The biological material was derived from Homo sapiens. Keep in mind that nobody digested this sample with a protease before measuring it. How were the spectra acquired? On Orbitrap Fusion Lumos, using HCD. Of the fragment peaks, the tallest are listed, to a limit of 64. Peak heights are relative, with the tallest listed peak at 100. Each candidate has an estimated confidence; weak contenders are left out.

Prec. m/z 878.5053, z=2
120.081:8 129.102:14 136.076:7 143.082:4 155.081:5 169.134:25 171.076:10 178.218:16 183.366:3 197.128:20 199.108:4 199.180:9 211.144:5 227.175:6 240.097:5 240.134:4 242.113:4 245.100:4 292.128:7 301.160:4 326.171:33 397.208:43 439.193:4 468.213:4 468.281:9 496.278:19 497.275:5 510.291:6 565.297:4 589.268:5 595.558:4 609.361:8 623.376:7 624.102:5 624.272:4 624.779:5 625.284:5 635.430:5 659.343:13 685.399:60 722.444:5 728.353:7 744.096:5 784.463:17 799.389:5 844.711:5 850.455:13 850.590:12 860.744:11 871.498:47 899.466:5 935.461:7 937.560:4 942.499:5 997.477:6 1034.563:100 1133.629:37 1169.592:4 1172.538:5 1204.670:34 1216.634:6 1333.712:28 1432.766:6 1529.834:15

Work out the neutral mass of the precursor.
Neutral mass = 2 × (m/z − 1.00728) = 1754.996 Da.

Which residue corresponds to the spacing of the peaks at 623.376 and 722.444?
Peak-to-peak difference 99.068; matches valine (V), residue mass 99.068.

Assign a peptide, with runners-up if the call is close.
LLPVEAVYSVPGRGTVV
ID confidence: 99%
Not ruled out: none

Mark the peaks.
y7+ 685.399 | y8+ 784.463 | y9+ 871.498 | y10+ 1034.563 | y11+ 1133.629 | y12+ 1204.670 | y13+ 1333.712 | y15+ 1529.834 | b2+ 227.175 | b6+ 623.376 | b7+ 722.444 | a2+ 199.180 | PG internal 155.081 | PV-CO internal 169.134 | PV internal 197.128 | LP internal 211.144 | PVE internal 326.171 | PVEA internal 397.208 | PVEAV internal 496.278 | PVEAVY internal 659.343 | imm Y 136.076

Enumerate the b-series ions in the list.
b2, b6 and b7.

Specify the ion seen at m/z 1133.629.
The ion y11+ gives the peak at m/z 1133.629; it corresponds to the last 11 residues (VYSVPGRGTVV), charge 1+.

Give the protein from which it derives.
Elongation factor Tu, mitochondrial (TUFM, P49411), residues 262 to 278.